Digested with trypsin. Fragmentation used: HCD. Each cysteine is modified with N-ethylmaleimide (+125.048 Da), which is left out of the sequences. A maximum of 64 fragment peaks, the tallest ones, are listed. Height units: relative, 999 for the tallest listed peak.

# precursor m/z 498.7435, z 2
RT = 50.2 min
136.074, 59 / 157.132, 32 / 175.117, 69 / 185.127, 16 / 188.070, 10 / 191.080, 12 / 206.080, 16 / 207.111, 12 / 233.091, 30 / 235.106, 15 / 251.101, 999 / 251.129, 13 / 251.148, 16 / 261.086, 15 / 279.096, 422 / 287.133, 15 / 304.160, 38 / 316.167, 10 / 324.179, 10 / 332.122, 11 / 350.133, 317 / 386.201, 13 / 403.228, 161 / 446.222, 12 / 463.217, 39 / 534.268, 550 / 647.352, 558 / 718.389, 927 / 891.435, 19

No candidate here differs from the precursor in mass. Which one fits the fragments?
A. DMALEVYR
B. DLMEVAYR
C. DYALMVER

DYALMVER, listed as C. Count the b and y ions that match: 1 for A, 1 for B and 10 for C.

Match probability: 99%
Fragment ions: [(251.101, "a2"), (718.389, "y6"), (647.352, "y5"), (534.268, "y4"), (279.096, "b2"), (350.133, "b3"), (403.228, "y3"), (175.117, "y1"), (136.074, "immonium Y"), (463.217, "b4"), (304.160, "y2"), (157.132, "internal AL-CO"), (185.127, "internal AL"), (261.086, "b2-H2O"), (235.106, "internal YA"), (287.133, "y2-NH3"), (386.201, "y3-NH3"), (207.111, "internal YA-CO"), (332.122, "b3-H2O"), (324.179, "y5 2+"), (316.167, "internal ALM")]